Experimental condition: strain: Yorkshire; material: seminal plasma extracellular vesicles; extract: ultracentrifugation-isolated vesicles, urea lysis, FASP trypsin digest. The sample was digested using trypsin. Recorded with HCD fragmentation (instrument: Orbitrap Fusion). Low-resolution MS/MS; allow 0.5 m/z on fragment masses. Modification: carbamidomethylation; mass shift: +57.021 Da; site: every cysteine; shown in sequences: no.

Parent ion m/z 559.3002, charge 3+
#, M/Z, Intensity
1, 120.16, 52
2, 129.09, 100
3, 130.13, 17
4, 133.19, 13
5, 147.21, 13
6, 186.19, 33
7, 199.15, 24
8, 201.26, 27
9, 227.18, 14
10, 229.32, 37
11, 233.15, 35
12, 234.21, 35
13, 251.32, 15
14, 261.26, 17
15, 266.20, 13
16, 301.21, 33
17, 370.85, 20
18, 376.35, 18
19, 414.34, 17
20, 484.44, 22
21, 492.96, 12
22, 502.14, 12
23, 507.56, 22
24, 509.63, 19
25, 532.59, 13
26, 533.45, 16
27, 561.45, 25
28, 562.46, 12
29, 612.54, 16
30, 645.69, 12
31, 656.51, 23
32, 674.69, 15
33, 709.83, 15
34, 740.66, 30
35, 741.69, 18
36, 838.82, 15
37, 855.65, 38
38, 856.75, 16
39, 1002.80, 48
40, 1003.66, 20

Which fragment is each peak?
y1 at 147.21, y4 at 484.44, y5 at 612.54, y7 at 740.66, y7 2+ at 370.85, y8 at 855.65, y9 at 1002.80, y9 2+ at 502.14, b2 at 186.19, b3 at 301.21, b4 at 414.34, b5 at 561.45, b6 at 674.69, y1-H2O at 129.09, y9-H2O 2+ at 492.96, b6-H2O or b12-H2O 2+ at 656.51, immonium F at 120.16, b5 isotope at 562.46, y7 isotope at 741.69, y8 isotope at 856.75, y9 isotope at 1003.66

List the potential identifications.
  GKDIFIFDGAQHISK [high, 99%]